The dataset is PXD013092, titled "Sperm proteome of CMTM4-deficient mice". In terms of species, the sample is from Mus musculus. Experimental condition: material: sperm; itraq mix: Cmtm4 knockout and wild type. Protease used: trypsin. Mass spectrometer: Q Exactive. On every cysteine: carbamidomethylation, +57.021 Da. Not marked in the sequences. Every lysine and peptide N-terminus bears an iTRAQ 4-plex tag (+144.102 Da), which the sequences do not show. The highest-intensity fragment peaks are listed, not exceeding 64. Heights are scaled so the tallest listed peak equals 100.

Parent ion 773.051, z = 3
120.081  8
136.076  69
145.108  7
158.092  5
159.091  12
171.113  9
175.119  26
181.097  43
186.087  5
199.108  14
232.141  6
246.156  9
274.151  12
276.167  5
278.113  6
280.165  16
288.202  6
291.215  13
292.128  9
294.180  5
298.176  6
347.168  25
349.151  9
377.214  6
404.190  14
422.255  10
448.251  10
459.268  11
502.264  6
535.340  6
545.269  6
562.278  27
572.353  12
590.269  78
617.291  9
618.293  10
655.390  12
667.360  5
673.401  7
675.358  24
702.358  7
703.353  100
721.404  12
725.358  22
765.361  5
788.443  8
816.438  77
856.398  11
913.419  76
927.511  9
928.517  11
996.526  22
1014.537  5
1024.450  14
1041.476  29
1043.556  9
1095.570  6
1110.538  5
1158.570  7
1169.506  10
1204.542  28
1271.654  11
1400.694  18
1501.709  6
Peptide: SN[+0.9840]GWILPTVYQGMYNATTR
Match probability: 0.99
Molecular formula: C101[13C]3H157N26[15N]O31S
Theoretical neutral mass: 2316.1331 Da
Bonds covered: 16 of 18
Protein match: Aflatoxin B1 aldehyde reductase member 2 (Akr7a2, Q8CG76)
Peak labels:
175.119 y1
276.167 y2
377.214 y3
448.251 y4
725.358 y6
856.398 y7
913.419 y8
1041.476 y9
1204.542 y10
1501.709 y13
232.141 b1
347.168 b2
404.190 b3
590.269 b4
703.353 b5
816.438 b6
1014.537 b8
158.092 y1-NH3
545.269 y5-NH3
1024.450 y9-NH3
996.526 b8-H2O
562.278 a4
675.358 a5
788.443 a6
171.113 internal PT-CO
181.097 internal PT-H2O
186.087 internal QG
199.108 internal PT
278.113 internal YN
280.165 internal PTV-H2O
292.128 internal YQ
298.176 internal PTV
349.151 internal YQG
136.076 imm. Y
159.091 imm. W
145.108 intact tag